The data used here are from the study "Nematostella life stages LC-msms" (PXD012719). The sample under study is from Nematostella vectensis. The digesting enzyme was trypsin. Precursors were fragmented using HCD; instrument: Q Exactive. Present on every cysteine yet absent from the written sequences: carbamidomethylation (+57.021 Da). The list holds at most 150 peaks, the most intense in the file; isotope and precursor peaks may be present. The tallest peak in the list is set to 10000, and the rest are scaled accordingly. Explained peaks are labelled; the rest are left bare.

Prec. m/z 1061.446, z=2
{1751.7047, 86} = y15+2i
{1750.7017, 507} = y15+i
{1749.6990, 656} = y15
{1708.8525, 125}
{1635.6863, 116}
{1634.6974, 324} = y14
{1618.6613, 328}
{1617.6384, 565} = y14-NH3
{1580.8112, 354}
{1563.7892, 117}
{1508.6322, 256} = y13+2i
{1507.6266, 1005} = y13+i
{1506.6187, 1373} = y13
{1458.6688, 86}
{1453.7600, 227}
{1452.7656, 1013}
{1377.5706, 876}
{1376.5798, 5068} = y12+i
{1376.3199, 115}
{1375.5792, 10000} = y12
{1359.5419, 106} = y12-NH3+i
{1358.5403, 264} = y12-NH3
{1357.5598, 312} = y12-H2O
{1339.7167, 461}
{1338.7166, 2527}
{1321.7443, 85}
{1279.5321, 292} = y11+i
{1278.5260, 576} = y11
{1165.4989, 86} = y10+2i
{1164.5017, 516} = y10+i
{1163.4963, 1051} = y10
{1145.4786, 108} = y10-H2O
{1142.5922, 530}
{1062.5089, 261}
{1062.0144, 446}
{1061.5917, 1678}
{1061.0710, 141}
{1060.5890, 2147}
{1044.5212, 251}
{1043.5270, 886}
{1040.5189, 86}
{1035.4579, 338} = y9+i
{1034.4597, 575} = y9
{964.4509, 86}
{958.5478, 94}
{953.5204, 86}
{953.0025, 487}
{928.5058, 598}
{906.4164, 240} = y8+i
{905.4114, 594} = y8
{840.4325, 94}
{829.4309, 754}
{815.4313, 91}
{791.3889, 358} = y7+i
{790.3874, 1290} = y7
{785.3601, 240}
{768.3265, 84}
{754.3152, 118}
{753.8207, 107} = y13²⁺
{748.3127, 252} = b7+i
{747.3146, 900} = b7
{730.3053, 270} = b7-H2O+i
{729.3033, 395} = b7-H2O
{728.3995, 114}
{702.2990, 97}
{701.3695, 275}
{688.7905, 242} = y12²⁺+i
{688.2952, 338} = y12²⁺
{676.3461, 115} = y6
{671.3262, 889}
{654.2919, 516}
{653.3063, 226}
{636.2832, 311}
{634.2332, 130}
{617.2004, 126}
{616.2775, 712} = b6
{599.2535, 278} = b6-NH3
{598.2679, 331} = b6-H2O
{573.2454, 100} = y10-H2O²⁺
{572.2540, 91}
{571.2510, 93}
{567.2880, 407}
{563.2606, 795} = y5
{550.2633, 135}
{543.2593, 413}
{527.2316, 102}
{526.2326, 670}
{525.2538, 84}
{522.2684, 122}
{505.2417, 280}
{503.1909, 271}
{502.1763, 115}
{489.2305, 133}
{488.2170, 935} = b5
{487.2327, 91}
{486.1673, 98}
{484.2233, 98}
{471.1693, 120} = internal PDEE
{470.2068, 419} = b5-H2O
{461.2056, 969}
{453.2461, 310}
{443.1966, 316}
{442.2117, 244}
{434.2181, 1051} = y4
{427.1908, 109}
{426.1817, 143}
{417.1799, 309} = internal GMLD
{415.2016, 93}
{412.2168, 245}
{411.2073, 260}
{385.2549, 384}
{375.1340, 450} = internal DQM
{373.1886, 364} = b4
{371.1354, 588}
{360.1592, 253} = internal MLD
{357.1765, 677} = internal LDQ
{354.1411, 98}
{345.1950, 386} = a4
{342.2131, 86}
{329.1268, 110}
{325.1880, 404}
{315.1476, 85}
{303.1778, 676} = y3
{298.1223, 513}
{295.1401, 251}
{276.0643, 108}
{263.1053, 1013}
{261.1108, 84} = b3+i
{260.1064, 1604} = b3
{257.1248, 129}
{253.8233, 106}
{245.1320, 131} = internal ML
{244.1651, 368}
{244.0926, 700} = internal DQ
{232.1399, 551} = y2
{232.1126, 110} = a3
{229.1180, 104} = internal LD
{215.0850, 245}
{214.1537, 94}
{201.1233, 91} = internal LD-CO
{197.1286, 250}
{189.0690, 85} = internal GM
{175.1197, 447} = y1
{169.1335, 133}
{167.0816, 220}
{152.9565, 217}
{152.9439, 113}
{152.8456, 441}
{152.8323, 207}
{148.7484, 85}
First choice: AGMLDQMPDEEDNIEMAGR
Est. probability: 99%
Modifications: none; Formula: C84H136N24O34S3; Calculated mass: 2120.8813 Da; Backbone bonds with an ion: 16 of 18; Taxon: Nematostella vectensis; Residues whose order the peaks leave open: A1-M3